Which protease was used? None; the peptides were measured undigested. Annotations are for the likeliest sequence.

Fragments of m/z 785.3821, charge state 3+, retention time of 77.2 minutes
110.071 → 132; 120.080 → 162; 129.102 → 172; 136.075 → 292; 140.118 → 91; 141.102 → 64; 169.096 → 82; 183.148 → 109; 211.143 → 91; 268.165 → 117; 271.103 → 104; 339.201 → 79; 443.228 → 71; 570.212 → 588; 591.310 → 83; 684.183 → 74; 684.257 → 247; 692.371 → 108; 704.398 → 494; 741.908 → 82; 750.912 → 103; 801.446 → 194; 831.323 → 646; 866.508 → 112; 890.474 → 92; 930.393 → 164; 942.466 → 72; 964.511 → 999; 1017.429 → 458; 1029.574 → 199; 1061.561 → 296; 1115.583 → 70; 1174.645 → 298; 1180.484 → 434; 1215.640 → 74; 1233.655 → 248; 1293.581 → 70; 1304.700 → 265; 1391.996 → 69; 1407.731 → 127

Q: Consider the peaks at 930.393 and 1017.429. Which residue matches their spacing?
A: The gap is 87.036, which matches serine (S), residue mass 87.032.

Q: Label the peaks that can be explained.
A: {"110.07": "Imm-H", "120.08": "Imm-F", "136.08": "Imm-Y", "183.15": "internal-IP-CO", "211.14": "internal-IP", "271.10": "y2", "570.21": "y5", "591.31": "b5", "684.26": "y6", "704.40": "b6", "801.45": "b7", "831.32": "y7", "930.39": "y8", "964.51": "b8", "1017.43": "y9", "1061.56": "b9", "1174.65": "b10", "1180.48": "y10", "1293.58": "y11"}

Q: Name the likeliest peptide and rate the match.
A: GIEKYIPYPLYSVFNPSDHD 99%

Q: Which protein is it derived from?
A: Serine protease HGFAC (HGFAC, E1BCW0), residues 557 to 576.

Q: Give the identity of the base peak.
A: The identity of the m/z 964.511 peak is b8: the first 8 residues (GIEKYIPY), charge 1+.

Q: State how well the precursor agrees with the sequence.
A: Theoretical m/z 785.3828; mass error -0.9 ppm.